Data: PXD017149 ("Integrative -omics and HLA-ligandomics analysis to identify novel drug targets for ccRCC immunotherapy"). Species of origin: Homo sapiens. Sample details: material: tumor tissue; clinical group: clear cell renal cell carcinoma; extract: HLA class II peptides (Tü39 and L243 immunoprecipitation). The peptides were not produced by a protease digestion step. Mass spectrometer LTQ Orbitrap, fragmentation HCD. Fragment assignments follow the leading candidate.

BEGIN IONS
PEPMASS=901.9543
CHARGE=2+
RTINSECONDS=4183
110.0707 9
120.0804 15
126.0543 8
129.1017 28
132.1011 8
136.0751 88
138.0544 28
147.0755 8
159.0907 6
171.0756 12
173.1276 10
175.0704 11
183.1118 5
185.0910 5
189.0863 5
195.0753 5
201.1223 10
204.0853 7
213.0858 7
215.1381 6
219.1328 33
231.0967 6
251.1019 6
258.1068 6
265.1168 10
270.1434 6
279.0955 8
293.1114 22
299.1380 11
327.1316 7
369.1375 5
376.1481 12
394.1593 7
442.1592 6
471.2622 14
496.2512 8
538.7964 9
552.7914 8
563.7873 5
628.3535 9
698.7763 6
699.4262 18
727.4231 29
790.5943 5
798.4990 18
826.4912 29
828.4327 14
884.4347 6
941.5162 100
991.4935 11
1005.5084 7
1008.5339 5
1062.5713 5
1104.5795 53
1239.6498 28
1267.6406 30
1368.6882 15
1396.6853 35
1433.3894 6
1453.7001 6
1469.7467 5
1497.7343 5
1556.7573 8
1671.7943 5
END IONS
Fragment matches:
- y1, 132.1011
- y2, 219.1328
- b5, 628.3535
- b6, 727.4231
- b7, 826.4912
- b8, 941.5162
- b8²⁺, 471.2622
- b9, 1104.5795
- b9²⁺, 552.7914
- b10, 1267.6406
- b11, 1396.6853
- b12, 1497.7343
- b14, 1671.7943
- y2-H2O, 201.1223
- a6, 699.4262
- a7, 798.4990
- a10, 1239.6498
- a11, 1368.6882
- int SS-CO, 147.0755
- int TS-H2O, 171.0756
- int SS, 175.0704
- int TS, 189.0863
- int ET-H2O, 213.0858
- int ET, 231.0967
- int DY-CO, 251.1019
- int YE-CO, 265.1168
- int DY, 279.0955
- int YE, 293.1114
- int YY-CO, 299.1380
- int YY, 327.1316
- int YET-H2O, 376.1481
- int YET, 394.1593
- int DYY, 442.1592
- immonium F, 120.0804
- immonium Y, 136.0751
Leading candidate: LPRNFVVDYYETSSL
Confidence: 99%
Mods: none; Elemental formula: C83H123N19O26; Matched intensity: 74%; Backbone bonds with an ion: 10 of 14; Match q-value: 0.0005